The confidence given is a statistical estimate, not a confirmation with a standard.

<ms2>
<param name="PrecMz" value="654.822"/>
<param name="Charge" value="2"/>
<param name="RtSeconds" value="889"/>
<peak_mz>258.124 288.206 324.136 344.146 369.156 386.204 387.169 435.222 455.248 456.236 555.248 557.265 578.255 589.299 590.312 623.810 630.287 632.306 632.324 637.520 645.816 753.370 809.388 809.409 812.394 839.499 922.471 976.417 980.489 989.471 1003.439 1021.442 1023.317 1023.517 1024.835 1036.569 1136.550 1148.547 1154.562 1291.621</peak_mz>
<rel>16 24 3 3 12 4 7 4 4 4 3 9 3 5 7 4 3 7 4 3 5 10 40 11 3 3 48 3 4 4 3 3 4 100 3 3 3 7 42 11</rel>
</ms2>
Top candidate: [Carbamidomethyl]-PMTLGYWDIR (favoured, 70%)
Peaks accounted for:
288.206  y2
589.299  y4
809.388  y6
922.471  y7
1023.517  y8
1154.562  y9
387.169  b3
557.265  b5
1021.442  b8
386.204  y3-NH3
1136.550  y9-H2O
369.156  b3-H2O
1003.439  b8-H2O
258.124  a2
645.816  parent-H2O 2+
435.222  int. TLGY
578.255  int. YWDI

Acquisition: Biological source: Mus musculus. Sample conditions: method: nanoLC-MS/MS, timsTOF Pro. The peptides result from digestion with trypsin.